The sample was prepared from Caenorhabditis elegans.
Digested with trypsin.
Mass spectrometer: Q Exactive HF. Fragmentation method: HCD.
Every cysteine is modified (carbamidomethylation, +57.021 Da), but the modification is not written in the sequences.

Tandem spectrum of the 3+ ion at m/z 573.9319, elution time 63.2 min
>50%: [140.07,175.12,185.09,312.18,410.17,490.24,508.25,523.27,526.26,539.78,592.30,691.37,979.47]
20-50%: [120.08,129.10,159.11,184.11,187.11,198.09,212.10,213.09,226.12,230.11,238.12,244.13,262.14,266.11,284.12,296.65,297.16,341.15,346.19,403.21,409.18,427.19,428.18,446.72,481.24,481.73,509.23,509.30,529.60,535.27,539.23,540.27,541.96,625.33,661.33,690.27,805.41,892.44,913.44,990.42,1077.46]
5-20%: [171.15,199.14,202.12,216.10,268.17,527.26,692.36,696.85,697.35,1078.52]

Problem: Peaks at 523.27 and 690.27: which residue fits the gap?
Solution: Gap: 167.00 | Match: serine (S) with phosphorylation | Residue mass: 167.00

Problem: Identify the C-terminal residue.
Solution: Arginine [R].

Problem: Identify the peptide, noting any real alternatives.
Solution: QTAGSVVSSNVS(ph)PNHR (very high, 99%)

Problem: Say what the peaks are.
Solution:
y1	175.12
y2	312.18
y4	523.27
y4++	262.14
y5	690.27
y8	990.42
y9	1077.46
y9++	539.23
b2	230.11
y5-H3PO4	592.30
y5-H3PO4++	296.65
y6-H3PO4	691.37
y6-H3PO4++	346.19
y7-H3PO4	805.41
y7-H3PO4++	403.21
y8-H3PO4	892.44
y8-H3PO4++	446.72
y9-H3PO4	979.47
y9-H3PO4++	490.24
y10-H3PO4++	539.78
y13-H3PO4++	661.33
y14-H3PO4++	696.85
b2-H2O	212.10
b2-NH3	213.09
b3-NH3	284.12
b4-NH3	341.15
b5-H2O	427.19
b5-NH3	428.18
b6-H2O	526.26
b7-H2O	625.33
b10-H2O	913.44
a2	202.12
int(SV-CO)	159.11
int(VV-CO)	171.15
int(SV)	187.11
int(AGS-H2O)	198.09
int(VV)	199.14
int(AGS)	216.10
int(GSV-H2O)	226.12
int(GSV)	244.13
y14-H3PO4++ iso1	697.35

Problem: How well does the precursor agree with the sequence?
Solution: With a calculated m/z of 573.9319, the error comes to +0.1 ppm.

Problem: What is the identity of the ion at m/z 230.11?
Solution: That's b2 at m/z 230.11, in other words the first 2 residues (QT), charge 1+.

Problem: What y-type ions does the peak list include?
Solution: y1, y2, y4, y5, y8 and y9.